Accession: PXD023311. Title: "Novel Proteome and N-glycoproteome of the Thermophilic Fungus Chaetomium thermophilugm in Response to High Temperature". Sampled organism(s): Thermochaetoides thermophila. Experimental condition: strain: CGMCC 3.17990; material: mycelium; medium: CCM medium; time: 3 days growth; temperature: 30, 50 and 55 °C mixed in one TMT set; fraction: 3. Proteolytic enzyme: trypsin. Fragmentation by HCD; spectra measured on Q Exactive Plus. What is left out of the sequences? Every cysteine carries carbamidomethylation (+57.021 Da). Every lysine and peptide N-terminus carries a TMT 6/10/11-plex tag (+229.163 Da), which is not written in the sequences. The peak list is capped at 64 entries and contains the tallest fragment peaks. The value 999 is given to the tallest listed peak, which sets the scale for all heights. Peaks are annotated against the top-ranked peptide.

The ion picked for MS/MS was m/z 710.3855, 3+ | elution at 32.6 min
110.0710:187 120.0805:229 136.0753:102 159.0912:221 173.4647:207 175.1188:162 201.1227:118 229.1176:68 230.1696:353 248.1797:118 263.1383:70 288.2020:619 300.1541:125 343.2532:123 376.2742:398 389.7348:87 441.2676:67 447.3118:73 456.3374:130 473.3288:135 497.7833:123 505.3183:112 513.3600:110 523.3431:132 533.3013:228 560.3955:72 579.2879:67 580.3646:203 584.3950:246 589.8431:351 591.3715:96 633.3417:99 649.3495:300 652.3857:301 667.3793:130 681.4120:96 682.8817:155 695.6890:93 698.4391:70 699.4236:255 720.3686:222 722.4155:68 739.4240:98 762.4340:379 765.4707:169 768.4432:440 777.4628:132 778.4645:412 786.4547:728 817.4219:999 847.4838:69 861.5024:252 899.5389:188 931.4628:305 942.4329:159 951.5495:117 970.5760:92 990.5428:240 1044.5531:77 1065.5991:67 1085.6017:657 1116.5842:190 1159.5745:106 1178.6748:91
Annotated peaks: 175.1188 y1+ +R, 288.2020 y2+ +I, 633.3417 y5+ +MVD, 720.3686 y6+ +S, 817.4219 y7+ +P, 931.4628 y8+ +N, 1044.5531 y9+ +L, 1159.5745 y10+ +D, 343.2532 b1+ +L, 456.3374 b2+ +I, 513.3600 b3+ +G, 584.3950 b4+ +A, 699.4236 b5+ +N[Deamidated], 786.4547 b6+ +S, 899.5389 b7+ +I, 970.5760 b8+ +A, 1085.6017 b9+ +D, 681.4120 b5-H2O+, 768.4432 b6-H2O+, 201.1227 internal SI, 229.1176 internal DL, 300.1541 internal IAD, 230.1696 tag ion
Candidate peptides:
1. LIGAN[Deamidated]SIADLNPSMVDIR (98%)
PTMs: deamidation on N5; Mass error: -2.5 ppm; Cleavages seen: 15 of 17; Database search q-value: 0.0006